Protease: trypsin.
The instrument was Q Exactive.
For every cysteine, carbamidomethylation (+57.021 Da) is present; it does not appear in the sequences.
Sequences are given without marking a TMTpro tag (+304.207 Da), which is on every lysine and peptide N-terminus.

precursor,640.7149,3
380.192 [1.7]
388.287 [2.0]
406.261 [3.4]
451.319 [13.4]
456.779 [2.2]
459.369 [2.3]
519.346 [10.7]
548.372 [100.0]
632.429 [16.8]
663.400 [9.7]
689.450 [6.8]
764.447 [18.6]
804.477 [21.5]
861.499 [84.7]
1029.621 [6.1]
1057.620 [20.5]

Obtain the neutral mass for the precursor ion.
From (m/z − 1.00728) × 3 we get 1919.123 Da.

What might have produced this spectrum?
TLLGDGPVVTDPK
Assignment confidence: 99%

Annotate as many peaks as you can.
451.319 is y1, 548.372 is y2, 663.400 is y3, 764.447 is y4, 406.261 is b1, 519.346 is b2, 632.429 is b3, 689.450 is b4, 804.477 is b5, 861.499 is b6, 1057.620 is b8, 1029.621 is a8

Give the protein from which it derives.
Rho GDP-dissociation inhibitor 2 (ARHGDIB, P52566), residues 51 to 63.

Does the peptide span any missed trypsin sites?
There are none.